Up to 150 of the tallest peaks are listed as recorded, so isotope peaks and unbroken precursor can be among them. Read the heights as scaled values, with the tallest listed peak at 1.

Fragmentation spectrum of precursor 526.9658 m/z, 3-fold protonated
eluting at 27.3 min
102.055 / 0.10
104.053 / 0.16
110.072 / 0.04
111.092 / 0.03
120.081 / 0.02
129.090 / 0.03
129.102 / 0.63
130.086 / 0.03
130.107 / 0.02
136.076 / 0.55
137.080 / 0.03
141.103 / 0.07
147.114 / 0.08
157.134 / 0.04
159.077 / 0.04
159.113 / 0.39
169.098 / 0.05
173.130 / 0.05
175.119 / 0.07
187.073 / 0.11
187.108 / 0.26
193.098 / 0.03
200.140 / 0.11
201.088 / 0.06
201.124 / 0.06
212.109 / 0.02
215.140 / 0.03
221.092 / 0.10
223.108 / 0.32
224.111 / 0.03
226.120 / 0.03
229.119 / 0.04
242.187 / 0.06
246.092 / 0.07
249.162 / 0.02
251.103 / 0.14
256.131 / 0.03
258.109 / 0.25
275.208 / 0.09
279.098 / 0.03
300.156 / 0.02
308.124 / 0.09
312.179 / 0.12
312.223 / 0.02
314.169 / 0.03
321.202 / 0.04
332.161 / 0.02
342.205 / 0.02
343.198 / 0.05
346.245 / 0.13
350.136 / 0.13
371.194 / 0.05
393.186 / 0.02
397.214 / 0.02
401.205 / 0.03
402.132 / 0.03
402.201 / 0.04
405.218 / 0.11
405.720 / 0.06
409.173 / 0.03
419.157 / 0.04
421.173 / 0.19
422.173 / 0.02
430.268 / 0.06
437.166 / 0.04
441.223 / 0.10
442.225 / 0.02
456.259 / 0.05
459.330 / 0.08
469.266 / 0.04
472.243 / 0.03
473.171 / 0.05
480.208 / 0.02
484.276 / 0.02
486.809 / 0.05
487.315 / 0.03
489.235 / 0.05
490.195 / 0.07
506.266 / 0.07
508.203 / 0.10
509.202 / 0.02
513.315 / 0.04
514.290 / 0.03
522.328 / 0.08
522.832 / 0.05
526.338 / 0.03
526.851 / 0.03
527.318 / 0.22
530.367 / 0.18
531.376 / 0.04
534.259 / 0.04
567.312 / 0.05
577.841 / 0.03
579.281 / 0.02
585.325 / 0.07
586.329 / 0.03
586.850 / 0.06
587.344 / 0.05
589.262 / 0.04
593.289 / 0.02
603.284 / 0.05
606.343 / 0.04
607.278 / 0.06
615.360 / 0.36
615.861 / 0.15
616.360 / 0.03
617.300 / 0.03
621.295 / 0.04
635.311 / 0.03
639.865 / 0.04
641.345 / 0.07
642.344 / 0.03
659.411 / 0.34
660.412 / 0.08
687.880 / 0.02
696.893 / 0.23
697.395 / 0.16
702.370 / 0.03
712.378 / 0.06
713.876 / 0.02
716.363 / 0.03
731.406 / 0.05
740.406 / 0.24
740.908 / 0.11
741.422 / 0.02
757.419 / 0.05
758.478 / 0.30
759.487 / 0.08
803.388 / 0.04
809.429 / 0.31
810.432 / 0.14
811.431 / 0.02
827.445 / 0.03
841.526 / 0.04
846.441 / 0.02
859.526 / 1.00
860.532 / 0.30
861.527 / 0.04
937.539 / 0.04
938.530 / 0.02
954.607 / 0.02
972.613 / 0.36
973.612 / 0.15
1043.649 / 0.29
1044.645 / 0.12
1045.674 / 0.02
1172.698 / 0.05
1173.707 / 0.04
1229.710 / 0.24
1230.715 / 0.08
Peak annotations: 147.11 is y1; 275.21 is y2; 346.25 is y3; 459.33 is y4; 530.37 is y5; 659.41 is y6; 758.48 is y7; 859.53 is y8; 430.27 is y8^2; 972.61 is y9; 486.81 is y9^2; 1043.65 is y10; 522.33 is y10^2; 1172.70 is y11; 586.85 is y11^2; 1229.71 is y12; 615.36 is y12^2; 696.89 is y13^2; 740.41 is y14^2; 187.11 is b2; 607.28 is b6; 129.10 is y1-H2O; 130.09 is y1-NH3; 321.20 is y6-H2O^2; 954.61 is y9-H2O; 577.84 is y11-H2O^2; 687.88 is y13-H2O^2; 731.41 is y14-H2O^2; 169.10 is b2-H2O; 332.16 is b3-H2O; 589.26 is b6-H2O; 803.39 is b8-H2O; 159.11 is a2; 579.28 is a6; 159.08 is int(GE-CO); 173.13 is int(TV-CO); 187.07 is int(GE); 193.10 is int(YG-CO); 200.14 is int(AK); 201.09 is int(EA); 201.12 is int(TV); 215.14 is int(IT); 221.09 is int(YG); 223.11 is int(SY-CO); 229.12 is int(VE); 251.10 is int(SY); 258.11 is int(GEA); 300.16 is int(VEA); 308.12 is int(SYG); 314.17 is int(EAI); 350.14 is int(YGE); 371.19 is int(GEAI); 401.21 is int(TVEA); 421.17 is int(YGEA); 437.17 is int(SYGE); 102.06 is immonium E; 136.08 is immonium Y; 130.11 is y1-H2O M+1; 137.08 is immonium Y M+1; 224.11 is int(SY-CO) M+1; 422.17 is int(YGEA) M+1; 522.83 is y10^2 M+1; 615.86 is y12^2 M+1; 616.36 is y12^2 M+2; 660.41 is y6 M+1; 697.40 is y13^2 M+1; 740.91 is y14^2 M+1; 759.49 is y7 M+1; 860.53 is y8 M+1; 973.61 is y9 M+1; 1044.65 is y10 M+1; 1173.71 is y11 M+1; 1230.72 is y12 M+1
Sequence: VSYGEAITVEALAKK 0.99
Chemical formula: C71H119N17O23 | Error: +5.8 ppm | Matched intensity: 72% | Bonds covered: 14 of 14 | Protein's organism: Methanococcus maripaludis | Measured neutral mass: 1577.876 Da | Order not fixed by the main ion series: none

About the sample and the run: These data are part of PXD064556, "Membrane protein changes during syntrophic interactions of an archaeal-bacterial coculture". The study covers Nitratidesulfovibrio vulgaris str. Hildenborough and Methanococcus maripaludis S2. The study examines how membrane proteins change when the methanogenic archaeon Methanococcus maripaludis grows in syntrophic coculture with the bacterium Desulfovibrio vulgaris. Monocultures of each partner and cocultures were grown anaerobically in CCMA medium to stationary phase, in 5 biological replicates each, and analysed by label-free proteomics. Sample details: treatment: monoculture; material: whole cells; medium: CCMA medium, anaerobic, 37 °C; time: stationary phase. Proteolytic enzyme: trypsin. These are HCD spectra acquired on Orbitrap Exploris 480.